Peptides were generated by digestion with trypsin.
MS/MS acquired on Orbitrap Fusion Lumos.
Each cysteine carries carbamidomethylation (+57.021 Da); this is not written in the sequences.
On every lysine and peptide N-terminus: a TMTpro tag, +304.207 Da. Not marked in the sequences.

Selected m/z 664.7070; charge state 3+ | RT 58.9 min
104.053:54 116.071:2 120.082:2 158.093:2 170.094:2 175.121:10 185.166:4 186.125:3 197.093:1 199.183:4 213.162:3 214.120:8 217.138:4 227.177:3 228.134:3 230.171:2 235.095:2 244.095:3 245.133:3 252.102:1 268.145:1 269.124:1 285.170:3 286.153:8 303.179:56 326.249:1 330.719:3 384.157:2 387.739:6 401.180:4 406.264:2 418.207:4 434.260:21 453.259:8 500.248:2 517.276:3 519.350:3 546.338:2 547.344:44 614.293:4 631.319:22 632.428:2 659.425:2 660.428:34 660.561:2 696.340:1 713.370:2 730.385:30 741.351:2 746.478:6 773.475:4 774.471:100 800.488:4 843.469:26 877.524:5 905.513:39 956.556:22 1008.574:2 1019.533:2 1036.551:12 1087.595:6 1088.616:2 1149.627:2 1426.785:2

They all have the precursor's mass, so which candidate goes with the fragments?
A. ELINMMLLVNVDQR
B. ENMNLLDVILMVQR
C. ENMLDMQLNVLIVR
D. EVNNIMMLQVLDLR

Result: A, ELINMMLLVNVDQR. Tally of matched b and y ions: 16 for A, 4 for B, 2 for C and 3 for D.

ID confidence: 99%
Peaks accounted for:
M immonium	104.053
y1-17	158.093
y1	175.121
internal LV-28	185.166
internal VN-28	186.125
internal LI-28	199.183
internal LV	213.162
internal VN	214.120
internal ML-28	217.138
internal LI	227.177
internal IN	228.134
internal DQ	244.095
internal ML	245.133
y2-18	285.170
y2-17	286.153
y2	303.179
y3-17	401.180
a1	406.264
y3	418.207
b1	434.260
y4-17	500.248
y4	517.276
a2	519.350
b2	547.344
y5-17	614.293
y5	631.319
a3	632.428
b3	660.428
y6	730.385
a4	746.478
b4	774.471
y7	843.469
b5	905.513
y8	956.556
b6-17	1019.533
b6	1036.551
y9	1087.595
b7	1149.627